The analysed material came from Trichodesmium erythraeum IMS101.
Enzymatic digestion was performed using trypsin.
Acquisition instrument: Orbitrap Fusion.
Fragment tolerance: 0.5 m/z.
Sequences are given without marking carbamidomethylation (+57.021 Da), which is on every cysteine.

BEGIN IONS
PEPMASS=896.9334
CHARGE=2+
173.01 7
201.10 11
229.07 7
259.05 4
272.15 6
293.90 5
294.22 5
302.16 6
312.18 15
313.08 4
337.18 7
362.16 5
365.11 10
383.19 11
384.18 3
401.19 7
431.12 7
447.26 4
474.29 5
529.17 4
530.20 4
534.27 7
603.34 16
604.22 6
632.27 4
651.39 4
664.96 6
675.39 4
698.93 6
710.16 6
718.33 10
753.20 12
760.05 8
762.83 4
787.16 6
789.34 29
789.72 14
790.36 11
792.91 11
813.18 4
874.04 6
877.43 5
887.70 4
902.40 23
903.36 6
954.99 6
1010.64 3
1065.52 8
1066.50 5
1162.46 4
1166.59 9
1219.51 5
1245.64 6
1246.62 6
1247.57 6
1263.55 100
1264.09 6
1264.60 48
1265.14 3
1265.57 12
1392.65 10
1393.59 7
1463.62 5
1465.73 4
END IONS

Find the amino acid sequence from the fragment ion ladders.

With m/z 896.9334 and charge 2+, the precursor has a neutral mass of 1791.852 Da.

Reading the y ions from the C-terminus, with water plus a proton (19.018) as the start:
y2 272.15: +253.13 = possibly P + R
y4 474.29: +202.14 = possibly A + M, or D + S, or T + T
y5 603.34: +129.05 = E
y6 718.33: +114.99 = D
y7 789.34: +71.01 = A
y8 902.40: +113.06 = L/I
y9 1065.52: +163.12 = Y
y10 1166.59: +101.07 = T
y11 1263.55: +96.96 = P
y12 1392.65: +129.10 = E
y13 1463.62: +70.97 = A
How far from the last y ion to MH+? 329.24 = an open gap

b ions read from the N-terminal end; the starting point is a proton (1.007):
b2 229.07: +228.06 = possibly D + L/I, or E + V, or M + P, or N + N
b4 401.19: +172.12 = possibly A + T, or D + G
b5 530.20: +129.01 = E

Joining the ladders at b 229.07 and y 1463.62: 101.18 = T

What the steps support is [228.06]TAEPTYLADE[202.14][253.13]; they leave the rest open. Each L may be isoleucine.

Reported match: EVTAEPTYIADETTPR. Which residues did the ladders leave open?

EV weighs 228.111, for the gap of 228.06.
TT weighs 202.095, for the gap of 202.14.
PR weighs 253.154, for the gap of 253.13.
Its calculated mass is 1791.853 Da, and the precursor gives 1791.852.

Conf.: almost certain, 99%
Annotated peaks: 201.10: a2; 229.07: b2; 272.15: y2; 302.16: a3; 312.18: b3-18; 383.19: b4-18; 401.19: b4; 474.29: y4; 530.20: b5; 603.34: y5; 604.22: y5 M+1; 632.27: y11(2+); 718.33: y6; 789.34: y7; 902.40: y8; 903.36: y8 M+1; 1065.52: y9; 1066.50: y9 M+1; 1166.59: y10; 1245.64: y11-18; 1263.55: y11; 1392.65: y12; 1393.59: y12 M+1; 1463.62: y13